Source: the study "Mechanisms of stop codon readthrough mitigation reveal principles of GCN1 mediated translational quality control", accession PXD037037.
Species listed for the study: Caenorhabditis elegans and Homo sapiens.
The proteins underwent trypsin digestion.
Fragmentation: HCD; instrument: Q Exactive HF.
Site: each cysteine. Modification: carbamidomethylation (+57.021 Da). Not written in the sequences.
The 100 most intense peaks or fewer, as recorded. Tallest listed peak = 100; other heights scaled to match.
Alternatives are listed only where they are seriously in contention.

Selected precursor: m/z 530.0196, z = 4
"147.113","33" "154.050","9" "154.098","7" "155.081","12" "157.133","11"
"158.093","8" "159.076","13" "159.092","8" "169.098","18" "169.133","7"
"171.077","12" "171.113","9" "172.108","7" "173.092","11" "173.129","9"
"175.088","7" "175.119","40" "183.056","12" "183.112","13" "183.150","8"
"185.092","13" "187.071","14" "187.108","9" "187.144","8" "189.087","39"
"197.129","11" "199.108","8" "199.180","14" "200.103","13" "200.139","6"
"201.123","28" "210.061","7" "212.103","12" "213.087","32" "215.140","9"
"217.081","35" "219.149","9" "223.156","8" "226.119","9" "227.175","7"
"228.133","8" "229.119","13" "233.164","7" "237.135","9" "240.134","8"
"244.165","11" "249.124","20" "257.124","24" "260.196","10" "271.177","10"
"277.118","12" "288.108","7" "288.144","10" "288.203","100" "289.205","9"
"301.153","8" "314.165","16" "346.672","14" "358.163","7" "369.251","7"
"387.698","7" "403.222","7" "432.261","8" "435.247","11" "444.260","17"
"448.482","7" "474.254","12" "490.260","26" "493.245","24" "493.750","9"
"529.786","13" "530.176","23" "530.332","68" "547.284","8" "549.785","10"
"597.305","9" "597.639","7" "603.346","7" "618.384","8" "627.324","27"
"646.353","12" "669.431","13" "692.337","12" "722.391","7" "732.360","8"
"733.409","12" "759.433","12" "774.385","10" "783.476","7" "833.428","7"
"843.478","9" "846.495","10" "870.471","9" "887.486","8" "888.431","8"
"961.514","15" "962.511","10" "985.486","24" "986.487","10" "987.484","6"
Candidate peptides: {"GAQAPAGTHLDLPNFHSDLR": 0.99}
Modified residues: none
Formula: C92H141N29O29
Mass error: +2.0 ppm
Bonds covered: 10 of 19
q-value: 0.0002
Protein's organism: Caenorhabditis elegans
Observed mass: 2116.049 Da
Stretches of unproven order: G1-Q3, P5-D11, S17-D18
Peak identities:
158.093: y1-NH3
175.119: y1
226.119: int(PAG)
240.134: int(APA)
257.124: b3
271.177: y2-NH3
288.203: y2
289.205: y2 isotope
314.165: y5 2+
387.698: y6 2+
490.260: y4
493.245: y8 2+
493.750: y8 2+ isotope
549.785: y9 2+
597.305: y16 3+
597.639: y16 3+ isotope
627.324: y5
774.385: y6
888.431: y7
985.486: y8
986.487: y8 isotope
987.484: y8 2nd isotope